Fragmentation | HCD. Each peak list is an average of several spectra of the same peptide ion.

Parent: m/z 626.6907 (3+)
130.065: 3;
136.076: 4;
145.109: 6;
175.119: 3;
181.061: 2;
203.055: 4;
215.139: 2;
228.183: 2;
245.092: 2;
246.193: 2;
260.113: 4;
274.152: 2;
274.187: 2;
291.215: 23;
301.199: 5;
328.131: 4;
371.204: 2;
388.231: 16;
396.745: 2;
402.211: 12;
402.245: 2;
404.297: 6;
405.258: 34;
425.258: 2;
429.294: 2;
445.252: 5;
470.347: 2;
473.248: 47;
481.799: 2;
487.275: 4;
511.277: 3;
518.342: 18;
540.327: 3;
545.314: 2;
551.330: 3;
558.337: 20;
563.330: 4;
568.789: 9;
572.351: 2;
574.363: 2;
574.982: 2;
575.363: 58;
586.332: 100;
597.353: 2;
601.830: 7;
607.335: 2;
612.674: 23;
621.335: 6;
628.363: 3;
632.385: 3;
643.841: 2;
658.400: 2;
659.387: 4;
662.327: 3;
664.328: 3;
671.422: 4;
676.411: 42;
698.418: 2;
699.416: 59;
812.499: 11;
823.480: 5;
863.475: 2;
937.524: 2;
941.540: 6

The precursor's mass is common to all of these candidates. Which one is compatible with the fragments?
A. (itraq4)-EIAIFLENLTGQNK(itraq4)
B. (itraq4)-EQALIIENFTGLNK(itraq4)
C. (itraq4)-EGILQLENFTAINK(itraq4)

It's B: (itraq4)-EQALIIENFTGLNK(itraq4).

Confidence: 0.99
Explained peaks: y1 = 291.215; y2 = 405.258; y3 = 518.342; y4 = 575.363; y5 = 676.411; y6 = 823.480; y7 = 937.524; b1 = 274.152; b2 = 402.211; b3 = 473.248; b4 = 586.332; b5 = 699.416; b6 = 812.499; b7 = 941.540; y1-NH3 = 274.187; y2-NH3 = 388.231; y4-NH3 = 558.337; y5-H2O = 658.400; y5-NH3 = 659.387; a3 = 445.252; a5 = 671.422; tag ion = 145.109